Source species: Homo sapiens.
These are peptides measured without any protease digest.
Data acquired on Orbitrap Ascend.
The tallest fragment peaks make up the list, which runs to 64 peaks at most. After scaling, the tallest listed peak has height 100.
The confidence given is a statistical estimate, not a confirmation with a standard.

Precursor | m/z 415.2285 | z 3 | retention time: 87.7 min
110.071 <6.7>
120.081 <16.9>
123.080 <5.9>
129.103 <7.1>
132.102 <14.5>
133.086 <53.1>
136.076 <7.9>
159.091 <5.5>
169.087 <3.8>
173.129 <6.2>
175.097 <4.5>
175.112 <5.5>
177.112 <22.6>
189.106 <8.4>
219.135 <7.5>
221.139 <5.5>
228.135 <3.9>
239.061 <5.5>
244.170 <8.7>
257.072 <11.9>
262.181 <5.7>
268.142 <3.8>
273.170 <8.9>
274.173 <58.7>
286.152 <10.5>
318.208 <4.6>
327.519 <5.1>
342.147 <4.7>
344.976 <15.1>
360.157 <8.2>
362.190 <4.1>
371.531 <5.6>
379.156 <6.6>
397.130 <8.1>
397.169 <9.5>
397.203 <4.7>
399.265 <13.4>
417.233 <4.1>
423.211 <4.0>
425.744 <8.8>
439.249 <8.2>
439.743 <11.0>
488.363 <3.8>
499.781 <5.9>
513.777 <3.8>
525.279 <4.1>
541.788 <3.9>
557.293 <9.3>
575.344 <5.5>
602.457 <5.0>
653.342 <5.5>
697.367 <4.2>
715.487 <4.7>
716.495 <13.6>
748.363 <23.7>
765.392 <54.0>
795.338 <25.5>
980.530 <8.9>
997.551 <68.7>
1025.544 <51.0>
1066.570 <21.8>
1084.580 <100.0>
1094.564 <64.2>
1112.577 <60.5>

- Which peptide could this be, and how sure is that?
  ERHWRIFSL
Assignment confidence: 99%

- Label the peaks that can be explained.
  110.071: imm(H), 120.081: imm(F), 132.102: y1, 159.091: imm(W), 219.135: y2, 268.142: b2-H2O, 286.152: b2, 423.211: b3, 439.743: b6²⁺, 748.363: b5-NH3, 765.392: b5, 997.551: a7, 1025.544: b7, 1084.580: a8, 1094.564: b8-H2O, 1112.577: b8

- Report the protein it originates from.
  Polymerase delta-interacting protein 2 (POLDIP2, Q9Y2S7), residues 281 to 289.

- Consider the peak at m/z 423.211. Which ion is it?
  m/z: 423.211 | Ion: b3 | Description: the first 3 residues (ERH), charge 1+